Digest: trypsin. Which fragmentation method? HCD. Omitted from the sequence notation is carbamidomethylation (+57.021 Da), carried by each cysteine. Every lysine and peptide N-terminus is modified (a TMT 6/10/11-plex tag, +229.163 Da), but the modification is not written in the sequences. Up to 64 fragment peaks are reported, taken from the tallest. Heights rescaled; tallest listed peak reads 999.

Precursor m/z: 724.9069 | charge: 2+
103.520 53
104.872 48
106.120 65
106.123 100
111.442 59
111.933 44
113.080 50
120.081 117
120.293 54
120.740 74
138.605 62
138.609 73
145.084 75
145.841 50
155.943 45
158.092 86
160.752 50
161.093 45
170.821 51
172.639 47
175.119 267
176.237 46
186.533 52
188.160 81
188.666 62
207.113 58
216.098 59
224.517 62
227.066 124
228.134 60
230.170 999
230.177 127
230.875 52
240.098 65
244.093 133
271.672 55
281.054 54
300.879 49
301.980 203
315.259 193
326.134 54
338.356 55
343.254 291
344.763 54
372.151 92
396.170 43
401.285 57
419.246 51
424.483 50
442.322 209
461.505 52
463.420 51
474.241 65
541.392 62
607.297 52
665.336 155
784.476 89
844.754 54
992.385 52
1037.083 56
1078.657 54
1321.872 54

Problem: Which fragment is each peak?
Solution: 120.08 -> Imm-F, 158.09 -> y1-NH3, 175.12 -> y1, 230.17 -> tag ion, 315.26 -> a1, 343.25 -> b1, 372.15 -> internal QDQ, 442.32 -> b2, 541.39 -> b3, 665.34 -> y5, 784.48 -> b5

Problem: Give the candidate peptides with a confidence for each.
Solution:
  LVVQDQQSFR (prob. 98%)